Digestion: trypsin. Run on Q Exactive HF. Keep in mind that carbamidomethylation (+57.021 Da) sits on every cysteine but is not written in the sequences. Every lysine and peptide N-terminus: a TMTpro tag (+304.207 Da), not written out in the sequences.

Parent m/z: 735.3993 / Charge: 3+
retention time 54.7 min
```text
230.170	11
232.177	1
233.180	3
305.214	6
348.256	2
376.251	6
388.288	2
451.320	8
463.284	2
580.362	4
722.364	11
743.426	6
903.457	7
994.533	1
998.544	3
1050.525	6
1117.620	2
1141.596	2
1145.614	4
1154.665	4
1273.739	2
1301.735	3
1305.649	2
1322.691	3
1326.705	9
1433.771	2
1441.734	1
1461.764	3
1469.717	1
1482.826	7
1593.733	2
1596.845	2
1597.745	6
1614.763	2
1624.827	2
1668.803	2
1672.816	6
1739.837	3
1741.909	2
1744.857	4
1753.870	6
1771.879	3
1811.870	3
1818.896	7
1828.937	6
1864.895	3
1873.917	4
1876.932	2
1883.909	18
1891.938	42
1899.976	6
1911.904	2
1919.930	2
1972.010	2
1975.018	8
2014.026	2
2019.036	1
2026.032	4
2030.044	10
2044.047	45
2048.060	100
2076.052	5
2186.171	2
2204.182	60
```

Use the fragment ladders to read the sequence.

Precursor m/z = 735.3993, charge = 3+, neutral mass = 2203.176 Da.

We read the y series from the C-terminus, starting from water plus a proton (19.018):
y1 451.320: +432.302 = K(+304.21)
y2 580.362: +129.042 = E
y3 743.426: +163.064 = Y
y4 903.457: +160.031 = C(+57.02)
y5 1050.525: +147.068 = F
y6 1482.826: +432.301 = K(+304.21)
y 1741.909: +259.083 = perhaps C(+57.02) + V, or M + Q (order unknown)
y 1828.937: +87.028 = S
The whole peptide (MH+) lies 375.25 above the last y ion, matching A with the terminal +304.21

Reading from the N-terminal end, the b series starts at a proton (1.007):
b1 376.251: +375.244 = A with the terminal +304.21
b2 463.284: +87.033 = S
b 722.364: +259.080 = perhaps C(+57.02) + V, or M + Q (order unknown)
b 1154.665: +432.301 = K(+304.21)
b 1301.735: +147.070 = F
b 1461.764: +160.029 = C(+57.02)
b 1624.827: +163.063 = Y
b 1753.870: +129.043 = E
From the final b ion to the full peptide (MH+, water subtracted): 432.30 = K(+304.21)

What the steps support is AS<gap 259.080>KFCYEK; they leave the rest open.

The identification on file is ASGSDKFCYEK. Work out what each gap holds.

259.080 Da is GSD, whose residues add up to 259.080.
Whole peptide: calculated 2203.176 Da, measured 2203.176.

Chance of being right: 0.99
Peak annotations: 451.32 y1, 580.36 y2, 743.43 y3, 903.46 y4, 1050.53 y5, 1482.83 y6, 1741.91 y9, 1828.94 y10, 376.25 b1, 463.28 b2, 722.36 b5, 1154.67 b6, 1301.74 b7, 1461.76 b8, 1624.83 b9, 1753.87 b10, 348.26 a1, 1273.74 a7, 1433.77 a8, 2204.18 p, 305.21 cleaved tag